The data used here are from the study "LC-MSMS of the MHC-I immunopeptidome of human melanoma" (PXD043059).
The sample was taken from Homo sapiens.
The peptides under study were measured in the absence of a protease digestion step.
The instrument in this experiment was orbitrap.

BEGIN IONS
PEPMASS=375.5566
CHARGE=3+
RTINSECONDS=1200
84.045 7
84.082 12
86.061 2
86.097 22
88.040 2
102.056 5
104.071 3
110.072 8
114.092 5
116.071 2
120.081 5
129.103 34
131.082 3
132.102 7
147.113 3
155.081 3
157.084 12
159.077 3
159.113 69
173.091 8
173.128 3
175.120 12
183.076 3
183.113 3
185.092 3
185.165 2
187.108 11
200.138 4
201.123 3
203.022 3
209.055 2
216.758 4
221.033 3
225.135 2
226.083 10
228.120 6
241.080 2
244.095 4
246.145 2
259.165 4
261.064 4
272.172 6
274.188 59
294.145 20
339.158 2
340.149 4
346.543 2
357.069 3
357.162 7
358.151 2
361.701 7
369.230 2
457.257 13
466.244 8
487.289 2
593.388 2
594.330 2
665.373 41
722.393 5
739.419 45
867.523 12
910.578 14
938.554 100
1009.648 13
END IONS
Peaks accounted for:
175.120: y1
274.188: y2
739.419: y6
867.523: y7
938.554: y8
346.543: y9(3+)
187.108: b2
722.393: y6-NH3
361.701: y6-NH3(2+)
159.113: a2
200.138: AK internal
466.244: PPRD internal
84.082: K-NH3 immonium
88.040: D immonium
Top candidate: SVAKPPRDVR
Reliability: 95%
Precursor error: +1.6 ppm | Protein: Elongin-A (ELOA, Q14241) | Position in protein: 668-677 | Taxon: Homo sapiens | Observed mass: 1123.648 Da | Order not fixed by the main ion series: P5-D8